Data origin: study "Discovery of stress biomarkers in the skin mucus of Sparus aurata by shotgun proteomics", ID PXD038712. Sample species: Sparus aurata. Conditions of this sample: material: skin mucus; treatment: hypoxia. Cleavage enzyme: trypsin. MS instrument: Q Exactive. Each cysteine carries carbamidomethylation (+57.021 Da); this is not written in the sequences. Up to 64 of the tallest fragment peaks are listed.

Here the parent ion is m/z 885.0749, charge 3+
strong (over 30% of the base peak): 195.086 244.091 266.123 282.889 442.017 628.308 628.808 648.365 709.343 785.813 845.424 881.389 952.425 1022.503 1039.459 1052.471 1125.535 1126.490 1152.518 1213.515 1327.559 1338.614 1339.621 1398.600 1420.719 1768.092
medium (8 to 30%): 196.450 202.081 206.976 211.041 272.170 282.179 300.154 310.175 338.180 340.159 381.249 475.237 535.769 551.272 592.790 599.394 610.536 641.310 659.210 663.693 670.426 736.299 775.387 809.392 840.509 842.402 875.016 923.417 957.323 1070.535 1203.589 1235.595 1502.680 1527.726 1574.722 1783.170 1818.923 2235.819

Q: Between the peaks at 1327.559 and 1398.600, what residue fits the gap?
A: The step is 71.041; alanine (A) has residue mass 71.037 and matches it.

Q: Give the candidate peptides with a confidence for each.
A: SHLHIGEAPQNAANSSSAGDGTTTSSR
Reliability: very strong
Not ruled out: none

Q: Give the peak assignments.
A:
internal-AGD: 244.09
internal-IGE: 300.15
b3: 338.18
internal-PQN: 340.16
b4: 475.24
b10^2+: 535.77
y5: 551.27
b11^2+: 592.79
b12^2+: 628.31
b12^2+ isotope: 628.81
y7: 709.34
b8: 845.42
y9: 881.39
y10: 952.43
y11: 1039.46
b10: 1070.54
y12: 1126.49
y13: 1213.52
y14: 1327.56
y15: 1398.60
b15: 1527.73
Probable second peptide in the scan: GHAYSVTGADQVEYGGR/2 at m/z 883.91, with b2 195.09, b3 266.12, y8 923.42, y11 1152.52, y13 1338.61